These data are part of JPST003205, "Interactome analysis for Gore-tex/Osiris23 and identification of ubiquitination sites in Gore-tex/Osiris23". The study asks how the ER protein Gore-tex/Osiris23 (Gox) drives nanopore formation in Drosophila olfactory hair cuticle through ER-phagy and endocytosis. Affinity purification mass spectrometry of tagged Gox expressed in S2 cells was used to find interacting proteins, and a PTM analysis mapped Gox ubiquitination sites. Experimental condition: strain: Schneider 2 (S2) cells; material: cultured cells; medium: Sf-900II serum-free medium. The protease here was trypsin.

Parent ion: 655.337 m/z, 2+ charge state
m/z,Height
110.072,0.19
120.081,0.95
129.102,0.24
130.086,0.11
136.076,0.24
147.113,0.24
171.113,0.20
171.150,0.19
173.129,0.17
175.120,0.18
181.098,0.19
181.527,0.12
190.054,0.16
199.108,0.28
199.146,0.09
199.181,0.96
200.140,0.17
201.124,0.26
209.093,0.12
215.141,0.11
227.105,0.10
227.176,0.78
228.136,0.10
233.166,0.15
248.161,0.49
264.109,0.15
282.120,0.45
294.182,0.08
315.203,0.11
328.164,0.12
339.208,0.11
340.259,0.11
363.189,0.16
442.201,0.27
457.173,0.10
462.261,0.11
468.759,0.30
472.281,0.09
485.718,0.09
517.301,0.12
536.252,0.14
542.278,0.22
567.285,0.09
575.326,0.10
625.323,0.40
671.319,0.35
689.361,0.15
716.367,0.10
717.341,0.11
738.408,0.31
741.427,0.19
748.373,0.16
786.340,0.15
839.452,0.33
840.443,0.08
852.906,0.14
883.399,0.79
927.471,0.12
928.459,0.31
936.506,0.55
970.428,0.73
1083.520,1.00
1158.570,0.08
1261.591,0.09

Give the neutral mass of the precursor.
M = (m/z − 1.00728) × 2 = 1308.659 Da.

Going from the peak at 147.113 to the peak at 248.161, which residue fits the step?
It works out to 101.048, which fits threonine (T) (residue mass 101.048).

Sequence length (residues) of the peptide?
The peptide is 11 residues long.

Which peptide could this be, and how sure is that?
EPFPTIYVDTK
Reliability: firm, 99%

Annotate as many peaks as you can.
immonium F	120.081
y1-H2O+	129.102
y1-NH3+	130.086
immonium Y	136.076
y1+	147.113
a2+	199.108
b2-H2O+	209.093
b2+	227.105
y2+	248.161
y3+	363.189
y4+	462.261
y8++	468.759
y5+	625.323
y6+	738.408
y7+	839.452
y8+	936.506

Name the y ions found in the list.
y1, y2, y3, y4, y5, y6, y7 and y8.

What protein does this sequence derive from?
Asparagine--tRNA ligase, cytoplasmic (AsnRS, Q9V434), residues 47 to 57.

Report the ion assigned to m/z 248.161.
For m/z 248.161, the assignment is y2+: the last 2 residues (TK), charge 1+.

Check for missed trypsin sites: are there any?
No missed sites.